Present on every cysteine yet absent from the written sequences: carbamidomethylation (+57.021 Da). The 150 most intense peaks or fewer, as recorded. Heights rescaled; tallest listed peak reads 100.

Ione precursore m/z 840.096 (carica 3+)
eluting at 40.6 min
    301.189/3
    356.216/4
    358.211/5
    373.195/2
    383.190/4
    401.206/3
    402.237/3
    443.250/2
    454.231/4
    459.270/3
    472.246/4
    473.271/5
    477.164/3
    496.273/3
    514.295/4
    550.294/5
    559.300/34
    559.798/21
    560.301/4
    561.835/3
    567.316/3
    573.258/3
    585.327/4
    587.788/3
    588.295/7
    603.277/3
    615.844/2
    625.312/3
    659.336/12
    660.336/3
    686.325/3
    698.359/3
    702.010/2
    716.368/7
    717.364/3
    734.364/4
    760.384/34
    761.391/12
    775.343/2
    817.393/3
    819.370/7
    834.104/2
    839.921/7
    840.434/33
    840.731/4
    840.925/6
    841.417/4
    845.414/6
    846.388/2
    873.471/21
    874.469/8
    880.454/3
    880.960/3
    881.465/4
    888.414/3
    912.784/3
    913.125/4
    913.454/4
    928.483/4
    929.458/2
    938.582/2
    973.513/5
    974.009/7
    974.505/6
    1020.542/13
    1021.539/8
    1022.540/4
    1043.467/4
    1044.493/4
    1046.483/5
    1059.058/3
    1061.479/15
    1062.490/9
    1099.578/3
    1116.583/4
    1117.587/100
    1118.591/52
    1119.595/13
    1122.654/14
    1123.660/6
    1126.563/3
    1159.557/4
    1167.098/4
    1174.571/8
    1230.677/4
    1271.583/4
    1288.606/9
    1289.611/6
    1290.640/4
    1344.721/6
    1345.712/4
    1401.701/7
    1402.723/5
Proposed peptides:
1. IELSAAMETDINLPFLTADATGPK | very high
Elemental formula: C111H180N26O38S; Theoretical neutral mass: 2517.2673 Da; Cleavages seen: 18 of 23; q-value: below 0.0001; Species: Myxococcus xanthus; Neutral mass: 2517.266 Da; Residues the ladder does not order: I1-L3, T9-D10, G22-K24
Peak identities:
301.189 → y3
402.237 → y4
473.271 → y5
588.295 → y6
659.336 → y7
760.384 → y8
873.471 → y9
1020.542 → y10
1117.587 → y11
559.300 → y11++
1230.677 → y12
615.844 → y12++
1344.721 → y13
356.216 → b3
443.250 → b4
514.295 → b5
585.327 → b6
716.368 → b7
845.414 → b8
1061.479 → b10
1174.571 → b11
1288.606 → b12
1401.701 → b13
1099.578 → y11-H2O
550.294 → y11-H2O++
496.273 → b5-H2O
567.316 → b6-H2O
698.359 → b7-H2O
1043.467 → b10-H2O
1271.583 → b12-NH3
834.104 → parent-H2O+++
358.211 → internal-LPF
401.206 → internal-ELSA
477.164 → internal-METD
559.798 → y11++ isotope
560.301 → y11++ 2nd isotope
660.336 → y7 isotope
761.391 → y8 isotope
874.469 → y9 isotope
1021.539 → y10 isotope
1022.540 → y10 2nd isotope
1062.490 → b10 isotope
1118.591 → y11 isotope
1119.595 → y11 2nd isotope
1289.611 → b12 isotope

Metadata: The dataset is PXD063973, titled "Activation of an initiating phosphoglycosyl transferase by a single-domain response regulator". Derived from Myxococcus xanthus DK 1622. Sample details: strain: DK1622 background; material: cells. The digestion used trypsin. These are HCD spectra acquired on Orbitrap Exploris 480.